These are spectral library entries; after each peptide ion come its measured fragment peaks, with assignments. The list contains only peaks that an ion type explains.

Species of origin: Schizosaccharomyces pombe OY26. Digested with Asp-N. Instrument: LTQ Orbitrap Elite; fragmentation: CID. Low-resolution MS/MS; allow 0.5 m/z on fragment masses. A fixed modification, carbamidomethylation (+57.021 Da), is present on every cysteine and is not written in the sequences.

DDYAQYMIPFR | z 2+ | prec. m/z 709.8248
394.2 (7%) = b3 | 419.3 (100%) = y3 | 465.2 (9%) = b4 | 532.4 (39%) = y4
593.4 (9%) = b5 | 663.4 (30%) = y5 | 826.5 (41%) = y6 | 887.3 (30%) = b7
954.6 (19%) = y7 | 982.5 (7%) = b8-H2O | 983.4 (8%) = b8-NH3 | 1000.4 (78%) = b8
1025.7 (8%) = y8
Confidence in the match: 0.99